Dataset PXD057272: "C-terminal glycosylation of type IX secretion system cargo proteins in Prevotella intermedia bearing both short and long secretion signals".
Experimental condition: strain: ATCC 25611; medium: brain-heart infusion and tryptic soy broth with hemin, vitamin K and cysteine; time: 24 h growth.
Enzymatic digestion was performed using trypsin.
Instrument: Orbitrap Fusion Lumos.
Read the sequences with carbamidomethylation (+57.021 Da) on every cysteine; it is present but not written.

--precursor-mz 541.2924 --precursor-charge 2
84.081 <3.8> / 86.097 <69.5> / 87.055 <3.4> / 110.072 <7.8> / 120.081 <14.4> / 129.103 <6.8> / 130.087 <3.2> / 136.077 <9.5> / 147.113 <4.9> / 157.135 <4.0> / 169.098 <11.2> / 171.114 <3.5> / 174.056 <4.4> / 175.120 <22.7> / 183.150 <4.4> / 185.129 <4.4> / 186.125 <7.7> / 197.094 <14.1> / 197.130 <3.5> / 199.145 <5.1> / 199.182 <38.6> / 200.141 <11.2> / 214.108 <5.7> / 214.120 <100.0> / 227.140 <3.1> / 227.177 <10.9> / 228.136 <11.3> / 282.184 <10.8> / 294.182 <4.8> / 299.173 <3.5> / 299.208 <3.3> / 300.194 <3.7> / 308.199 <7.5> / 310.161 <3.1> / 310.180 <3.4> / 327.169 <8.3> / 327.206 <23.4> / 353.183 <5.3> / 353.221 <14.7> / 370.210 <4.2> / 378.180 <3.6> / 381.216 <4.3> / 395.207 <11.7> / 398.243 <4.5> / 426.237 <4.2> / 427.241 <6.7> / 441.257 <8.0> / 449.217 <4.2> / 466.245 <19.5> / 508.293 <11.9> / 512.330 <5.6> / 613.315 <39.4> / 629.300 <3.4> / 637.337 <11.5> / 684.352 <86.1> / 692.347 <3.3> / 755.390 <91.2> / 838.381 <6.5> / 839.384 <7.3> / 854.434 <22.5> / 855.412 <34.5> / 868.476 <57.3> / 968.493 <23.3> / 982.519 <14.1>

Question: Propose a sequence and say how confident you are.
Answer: VNLAAFAGYR 99%

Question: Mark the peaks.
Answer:
m/z 214.120: b2
m/z 755.390: y7
m/z 684.352: y6
m/z 86.097: imm(L/I)
m/z 868.476: y8
m/z 613.315: y5
m/z 327.206: b3
m/z 175.120: y1
m/z 466.245: y4
m/z 120.081: imm(F)
m/z 982.519: y9
m/z 197.094: b2-NH3
m/z 395.207: y3
m/z 228.136: NL internal
m/z 200.141: NL-CO internal
m/z 136.077: imm(Y)
m/z 186.125: a2
m/z 398.243: b4
m/z 185.129: LA internal
m/z 381.216: b4-NH3
m/z 370.210: NLAA internal
m/z 449.217: y4-NH3
m/z 157.135: LA-CO internal
m/z 378.180: y3-NH3
m/z 299.173: NLA internal
m/z 310.180: b3-NH3
m/z 87.055: imm(N)
m/z 299.208: a3

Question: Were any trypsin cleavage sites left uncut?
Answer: None were missed.

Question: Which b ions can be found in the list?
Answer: b2, b3 and b4.

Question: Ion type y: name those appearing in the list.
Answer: y1, y3, y4, y5, y6, y7, y8 and y9.